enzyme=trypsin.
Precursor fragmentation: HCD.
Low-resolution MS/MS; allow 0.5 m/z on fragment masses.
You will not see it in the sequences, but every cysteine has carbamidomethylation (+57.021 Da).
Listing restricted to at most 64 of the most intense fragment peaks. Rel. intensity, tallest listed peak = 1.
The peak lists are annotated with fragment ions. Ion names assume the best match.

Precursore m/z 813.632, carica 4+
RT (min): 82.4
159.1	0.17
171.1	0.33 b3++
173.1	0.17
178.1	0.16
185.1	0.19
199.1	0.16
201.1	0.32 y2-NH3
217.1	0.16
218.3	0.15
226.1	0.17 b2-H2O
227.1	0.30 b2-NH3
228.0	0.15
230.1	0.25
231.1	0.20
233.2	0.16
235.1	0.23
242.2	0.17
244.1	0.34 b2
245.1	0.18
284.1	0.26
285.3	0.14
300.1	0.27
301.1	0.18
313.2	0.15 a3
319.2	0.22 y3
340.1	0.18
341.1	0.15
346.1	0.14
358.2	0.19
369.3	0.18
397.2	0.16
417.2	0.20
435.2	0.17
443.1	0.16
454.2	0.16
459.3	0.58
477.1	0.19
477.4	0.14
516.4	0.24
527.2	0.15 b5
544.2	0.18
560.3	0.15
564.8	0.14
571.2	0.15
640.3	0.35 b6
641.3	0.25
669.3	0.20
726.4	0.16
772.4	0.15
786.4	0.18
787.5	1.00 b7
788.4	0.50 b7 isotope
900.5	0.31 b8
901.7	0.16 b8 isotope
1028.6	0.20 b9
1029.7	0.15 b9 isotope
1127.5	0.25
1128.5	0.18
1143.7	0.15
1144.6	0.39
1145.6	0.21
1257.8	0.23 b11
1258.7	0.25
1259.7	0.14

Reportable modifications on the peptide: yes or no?
Yes: oxidation on M24.

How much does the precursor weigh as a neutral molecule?
The neutral mass is 3250.499 Da, from (m/z − 1.00728) × 4.

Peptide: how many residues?
29 residues in total.

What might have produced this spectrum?
KDPEGLFLQDNIVAEFSVDENGHM(ox)CATAK
Posterior probability: 98%
Not ruled out: none in contention

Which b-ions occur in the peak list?
b2, b3, b5, b6, b7, b8, b9 and b11.

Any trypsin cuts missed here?
Yes; the enzyme missed 1, after K1.

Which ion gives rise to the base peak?
Ion: b7. m/z: 787.5. Corresponds to the first 7 residues (KDPEGLF), charge 1+.

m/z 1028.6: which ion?
The ion at m/z 1028.6 is b9, corresponding to the first 9 residues (KDPEGLFLQ), charge 1+.